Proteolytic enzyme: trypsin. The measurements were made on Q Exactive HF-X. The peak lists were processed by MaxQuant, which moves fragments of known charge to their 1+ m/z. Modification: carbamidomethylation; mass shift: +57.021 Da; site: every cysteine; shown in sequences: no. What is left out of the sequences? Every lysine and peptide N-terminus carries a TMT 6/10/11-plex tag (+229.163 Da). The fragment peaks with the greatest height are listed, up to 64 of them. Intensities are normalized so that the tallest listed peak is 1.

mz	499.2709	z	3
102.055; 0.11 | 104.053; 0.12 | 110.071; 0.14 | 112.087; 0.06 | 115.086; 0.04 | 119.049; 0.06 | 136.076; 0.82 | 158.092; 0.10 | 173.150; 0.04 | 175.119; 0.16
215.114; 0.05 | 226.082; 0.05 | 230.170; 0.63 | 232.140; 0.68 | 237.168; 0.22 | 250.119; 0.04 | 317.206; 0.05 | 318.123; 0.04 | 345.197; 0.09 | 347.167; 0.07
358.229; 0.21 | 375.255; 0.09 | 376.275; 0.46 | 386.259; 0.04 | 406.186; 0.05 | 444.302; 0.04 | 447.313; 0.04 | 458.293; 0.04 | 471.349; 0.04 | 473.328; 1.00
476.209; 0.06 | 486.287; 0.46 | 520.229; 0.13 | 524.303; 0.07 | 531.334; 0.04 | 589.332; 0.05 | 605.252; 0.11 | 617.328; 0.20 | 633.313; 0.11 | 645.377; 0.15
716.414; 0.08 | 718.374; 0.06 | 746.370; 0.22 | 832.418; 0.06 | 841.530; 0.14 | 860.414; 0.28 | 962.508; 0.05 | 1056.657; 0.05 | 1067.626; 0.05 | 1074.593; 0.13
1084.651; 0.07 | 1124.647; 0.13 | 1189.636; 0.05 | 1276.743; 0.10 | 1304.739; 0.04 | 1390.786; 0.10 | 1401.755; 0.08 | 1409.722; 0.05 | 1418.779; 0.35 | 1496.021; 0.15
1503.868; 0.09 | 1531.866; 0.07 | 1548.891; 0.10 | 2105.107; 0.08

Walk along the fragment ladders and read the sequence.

Taking the precursor at m/z 499.2709 with its charge of 3+, we get a neutral mass of 1494.791 Da.

Reading the b ions from the N-terminus, with a proton (1.007) as the start:
b1 358.229: +357.222 = Q with the terminal +229.16
b2 486.287: +128.058 = Q
b3 617.328: +131.041 = M
b4 746.370: +129.042 = E
b5 860.414: +114.044 = N
Subtracting water and the last b ion from MH+: 617.37 = a gap, not read here

From these steps alone: QQMEN{617.37}.

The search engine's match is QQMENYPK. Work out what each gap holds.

YPK(tmt) accounts for the 617.37 gap (calc. 617.374).
The peptide's calculated mass is 1494.791 Da.

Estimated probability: 0.99
Marked peaks: 376.28 (y1 +K), 473.33 (y2 +P), 237.17 (y2 2+), 358.23 (b1 +Q), 486.29 (b2 +Q), 617.33 (b3 +M), 746.37 (b4 +E), 860.41 (b5 +N), 458.29 (a2), 589.33 (a3), 718.37 (a4), 832.42 (a5), 102.06 (Imm-E), 104.05 (Imm-M), 136.08 (Imm-Y), 230.17 (whole tag)